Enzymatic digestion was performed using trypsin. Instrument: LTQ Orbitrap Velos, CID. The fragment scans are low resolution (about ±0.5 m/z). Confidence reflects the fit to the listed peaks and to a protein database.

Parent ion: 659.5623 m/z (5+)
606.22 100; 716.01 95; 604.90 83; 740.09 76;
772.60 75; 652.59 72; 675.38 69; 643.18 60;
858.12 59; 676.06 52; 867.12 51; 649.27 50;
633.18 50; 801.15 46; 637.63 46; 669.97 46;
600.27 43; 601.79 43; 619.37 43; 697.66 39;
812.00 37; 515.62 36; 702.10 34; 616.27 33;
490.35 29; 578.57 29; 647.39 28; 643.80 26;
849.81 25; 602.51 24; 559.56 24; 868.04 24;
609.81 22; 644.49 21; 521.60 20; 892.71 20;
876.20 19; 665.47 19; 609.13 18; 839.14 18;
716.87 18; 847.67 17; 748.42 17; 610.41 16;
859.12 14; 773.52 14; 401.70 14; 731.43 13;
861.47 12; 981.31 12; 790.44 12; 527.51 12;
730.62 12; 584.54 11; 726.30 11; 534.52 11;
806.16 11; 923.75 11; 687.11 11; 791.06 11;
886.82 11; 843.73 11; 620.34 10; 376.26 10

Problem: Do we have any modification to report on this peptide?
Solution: Yes. Modification list: a TMT 6/10/11-plex tag on the N-terminus, a TMT 6/10/11-plex tag on K8, a TMT 6/10/11-plex tag on K17 and a TMT 6/10/11-plex tag on K22.

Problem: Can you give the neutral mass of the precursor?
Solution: 3292.775 Da = 5 × (m/z − 1.00728).

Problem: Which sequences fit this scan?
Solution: {"(tmt)-GAAEDGDK(tmt)LDIGNTEMK(tmt)LEENK(tmt)": 0.99}

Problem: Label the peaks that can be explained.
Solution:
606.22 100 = n/a; 716.01 95 = b10 2+; 604.90 83 = n/a; 740.09 76 = y8 2+;
772.60 75 = b11 2+; 652.59 72 = n/a; 675.38 69 = n/a; 643.18 60 = n/a;
858.12 59 = b13 2+; 676.06 52 = n/a; 867.12 51 = n/a; 649.27 50 = n/a;
633.18 50 = n/a; 801.15 46 = b12 2+; 637.63 46 = n/a; 669.97 46 = n/a;
600.27 43 = n/a; 601.79 43 = b8 2+; 619.37 43 = y3; 697.66 39 = n/a;
812.00 37 = b17 3+; 515.62 36 = n/a; 702.10 34 = n/a; 616.27 33 = n/a;
490.35 29 = y2; 578.57 29 = n/a; 647.39 28 = n/a; 643.80 26 = n/a;
849.81 25 = n/a; 602.51 24 = n/a; 559.56 24 = n/a; 868.04 24 = n/a;
609.81 22 = n/a; 644.49 21 = n/a; 521.60 20 = n/a; 892.71 20 = n/a;
876.20 19 = y11 2+; 665.47 19 = n/a; 609.13 18 = n/a; 839.14 18 = n/a;
716.87 18 = n/a; 847.67 17 = y10 2+; 748.42 17 = y4; 610.41 16 = n/a;
859.12 14 = n/a; 773.52 14 = n/a; 401.70 14 = n/a; 731.43 13 = n/a;
861.47 12 = y5; 981.31 12 = n/a; 790.44 12 = n/a; 527.51 12 = n/a;
730.62 12 = n/a; 584.54 11 = n/a; 726.30 11 = n/a; 534.52 11 = n/a;
806.16 11 = n/a; 923.75 11 = n/a; 687.11 11 = n/a; 791.06 11 = n/a;
886.82 11 = n/a; 843.73 11 = n/a; 620.34 10 = y3 iso1; 376.26 10 = y1

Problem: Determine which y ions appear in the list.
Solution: y1, y2, y3, y4, y5, y8, y10 and y11.

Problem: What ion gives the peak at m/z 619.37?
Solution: m/z 619.37, ion y3, the last 3 residues (ENK), charge 1+.

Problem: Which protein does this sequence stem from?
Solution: B-cell receptor-associated protein 31 (Bcap31, Q61335), residues 160 to 181.

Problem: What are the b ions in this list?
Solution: b8, b10, b11, b12, b13 and b17.